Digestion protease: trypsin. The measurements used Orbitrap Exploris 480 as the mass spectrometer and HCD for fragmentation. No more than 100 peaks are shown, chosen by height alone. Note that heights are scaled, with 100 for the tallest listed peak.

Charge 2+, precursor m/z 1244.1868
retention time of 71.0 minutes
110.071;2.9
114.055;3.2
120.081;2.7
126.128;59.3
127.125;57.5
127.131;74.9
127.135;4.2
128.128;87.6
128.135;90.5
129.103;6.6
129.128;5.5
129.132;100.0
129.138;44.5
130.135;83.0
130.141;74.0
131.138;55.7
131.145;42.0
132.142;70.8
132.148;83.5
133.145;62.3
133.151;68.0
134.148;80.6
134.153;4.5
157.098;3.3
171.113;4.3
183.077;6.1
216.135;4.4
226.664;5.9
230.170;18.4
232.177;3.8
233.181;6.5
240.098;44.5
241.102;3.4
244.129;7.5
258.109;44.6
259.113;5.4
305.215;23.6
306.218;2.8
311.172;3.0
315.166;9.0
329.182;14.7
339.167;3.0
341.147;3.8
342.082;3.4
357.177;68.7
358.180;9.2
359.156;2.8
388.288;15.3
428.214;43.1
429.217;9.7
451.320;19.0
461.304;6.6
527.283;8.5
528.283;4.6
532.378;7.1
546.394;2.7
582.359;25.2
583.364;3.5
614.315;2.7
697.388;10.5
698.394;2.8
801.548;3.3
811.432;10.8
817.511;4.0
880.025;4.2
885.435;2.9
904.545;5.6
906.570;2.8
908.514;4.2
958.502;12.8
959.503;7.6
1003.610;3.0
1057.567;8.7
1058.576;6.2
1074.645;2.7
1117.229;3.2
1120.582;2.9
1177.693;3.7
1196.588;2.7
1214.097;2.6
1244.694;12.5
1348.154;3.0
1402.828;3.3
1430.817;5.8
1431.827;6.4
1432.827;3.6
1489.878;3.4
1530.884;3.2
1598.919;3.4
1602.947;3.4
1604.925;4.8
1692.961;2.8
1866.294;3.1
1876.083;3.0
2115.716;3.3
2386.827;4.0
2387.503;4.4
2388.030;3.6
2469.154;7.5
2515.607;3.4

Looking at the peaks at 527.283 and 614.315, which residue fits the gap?
A residue mass of 87.032, that of serine (S), matches the observed gap of 87.032.

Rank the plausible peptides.
- (ac)-ASGVAVSDGVIK(tmtpro)VFNDMK(tmtpro) (99%)

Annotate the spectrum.
  451.320 y1
  582.359 y2
  697.388 y3
  811.432 y4
  958.502 y5
  1057.567 y6
  1489.878 y7
  1602.947 y8
  880.025 y10++
  114.055 b1
  258.109 b3
  357.177 b4
  428.214 b5
  527.283 b6
  614.315 b7
  885.435 b10
  1430.817 b12
  183.077 b2-H2O
  240.098 b3-H2O
  339.167 b4-H2O
  329.182 a4
  1402.828 a12
  129.103 internal-GV-CO
  157.098 internal-GV
  171.113 internal-VA
  244.129 internal-SGV
  315.166 internal-SGVA
  359.156 internal-VSDG
  532.378 internal-K(tmtpro)V
  546.394 internal-IK(tmtpro)
  120.081 imm(F)
  305.215 tag ion
  126.128 reporter ion
  127.125 reporter ion
  127.131 reporter ion
  127.135 reporter ion
  128.128 reporter ion
  128.135 reporter ion
  129.128 reporter ion
  129.132 reporter ion
  129.138 reporter ion
  130.135 reporter ion
  130.141 reporter ion
  131.138 reporter ion
  131.145 reporter ion
  132.142 reporter ion
  132.148 reporter ion
  133.145 reporter ion
  133.151 reporter ion
  134.148 reporter ion
  134.153 reporter ion
  241.102 b3-H2O 13C
  259.113 b3 13C
  306.218 tag ion 13C
  358.180 b4 13C
  429.217 b5 13C
  528.283 b6 13C
  583.364 y2 13C
  698.394 y3 13C
  959.503 y5 13C
  1058.576 y6 13C
  1431.827 b12 13C
  1432.827 b12 13C2

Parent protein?
Cofilin-1 (CFL1, P23528), residues 2 to 19.

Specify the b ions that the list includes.
b1, b3, b4, b5, b6, b7, b10 and b12.

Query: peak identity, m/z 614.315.
It is b7 at m/z 614.315: the first 7 residues (ASGVAVS), charge 1+.